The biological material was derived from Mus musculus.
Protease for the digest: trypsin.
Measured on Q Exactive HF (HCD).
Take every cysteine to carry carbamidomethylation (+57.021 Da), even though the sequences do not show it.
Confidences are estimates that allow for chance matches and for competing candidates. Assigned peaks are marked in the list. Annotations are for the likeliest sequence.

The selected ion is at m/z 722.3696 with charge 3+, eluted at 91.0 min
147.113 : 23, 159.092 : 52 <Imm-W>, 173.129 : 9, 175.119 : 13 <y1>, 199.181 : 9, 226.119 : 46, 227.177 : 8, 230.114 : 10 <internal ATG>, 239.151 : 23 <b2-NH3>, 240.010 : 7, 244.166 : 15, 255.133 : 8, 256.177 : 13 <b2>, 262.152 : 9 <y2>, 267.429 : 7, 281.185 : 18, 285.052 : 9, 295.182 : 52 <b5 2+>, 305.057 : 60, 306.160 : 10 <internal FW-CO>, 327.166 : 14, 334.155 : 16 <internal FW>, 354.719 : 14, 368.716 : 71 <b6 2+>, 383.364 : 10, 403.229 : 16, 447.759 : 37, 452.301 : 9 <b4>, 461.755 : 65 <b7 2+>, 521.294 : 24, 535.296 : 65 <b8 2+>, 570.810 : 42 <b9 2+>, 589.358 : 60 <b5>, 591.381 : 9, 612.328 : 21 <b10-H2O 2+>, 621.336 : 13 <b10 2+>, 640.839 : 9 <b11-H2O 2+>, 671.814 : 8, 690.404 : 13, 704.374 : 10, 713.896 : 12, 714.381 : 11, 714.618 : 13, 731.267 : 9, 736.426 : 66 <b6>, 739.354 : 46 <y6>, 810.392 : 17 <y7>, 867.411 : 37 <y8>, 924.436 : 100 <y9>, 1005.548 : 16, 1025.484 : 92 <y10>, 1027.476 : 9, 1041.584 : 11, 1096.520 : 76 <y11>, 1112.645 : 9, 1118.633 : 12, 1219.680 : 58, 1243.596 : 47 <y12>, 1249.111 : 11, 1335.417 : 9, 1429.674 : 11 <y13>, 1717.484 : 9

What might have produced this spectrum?
VRPVHFWFATGGAGFCISR, probability 0.99

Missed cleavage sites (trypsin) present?
None.

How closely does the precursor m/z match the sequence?
Taking 722.3669 as the calculated m/z, the error equals +3.7 ppm.